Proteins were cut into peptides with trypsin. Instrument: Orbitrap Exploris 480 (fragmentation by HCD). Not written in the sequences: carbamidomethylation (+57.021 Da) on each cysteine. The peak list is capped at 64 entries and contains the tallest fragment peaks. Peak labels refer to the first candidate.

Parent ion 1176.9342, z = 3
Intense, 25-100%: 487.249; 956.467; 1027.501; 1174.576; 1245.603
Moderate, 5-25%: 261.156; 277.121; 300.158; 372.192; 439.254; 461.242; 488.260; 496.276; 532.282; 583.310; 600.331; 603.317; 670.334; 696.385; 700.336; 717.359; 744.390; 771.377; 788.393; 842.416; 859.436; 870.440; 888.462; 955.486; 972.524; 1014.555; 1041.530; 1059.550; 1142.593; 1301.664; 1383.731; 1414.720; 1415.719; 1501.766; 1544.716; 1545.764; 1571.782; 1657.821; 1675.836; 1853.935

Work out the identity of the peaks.
y2 at 261.156, b2 at 277.121, LEG internal at 300.158, b3-H2O at 372.192, PVLE internal at 439.254, b4 at 461.242, y4 at 487.249, PVLEG internal at 496.276, b5 at 532.282, y5-NH3 at 583.310, y5 at 600.331, b6 at 603.317, y6-NH3 at 670.334, b7-NH3 at 700.336, b7 at 717.359, y7 at 744.390, b8-NH3 at 771.377, b8 at 788.393, b9-NH3 at 842.416, b9 at 859.436, y17-NH3²⁺ at 870.440, b10-NH3 at 955.486, y9 at 956.467, b10 at 972.524, y10 at 1027.501, b11-H2O at 1041.530, b11 at 1059.550, y11 at 1174.576, y12 at 1245.603, b14 at 1301.664, b15 at 1414.720, y14 at 1415.719, b16 at 1501.766, b17-NH3 at 1571.782, y16 at 1657.821, b18 at 1675.836, y18 at 1853.935

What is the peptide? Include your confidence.
1) EFIAAANAALSGQGLSSSPVLEGLAFAPDGSLPENK | 0.98

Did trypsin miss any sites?
No, none.

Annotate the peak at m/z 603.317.
The m/z 603.317 peak is b6, meaning the first 6 residues (EFIAAA), charge 1+.

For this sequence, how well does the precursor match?
A theoretical m/z of 1176.9334 puts the error at +0.7 ppm.

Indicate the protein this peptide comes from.
PatA-like N-terminal domain-containing protein (BHS09_26035, A0AAE6G375), residues 396 to 431 (other genes whose proteins hold it: 1).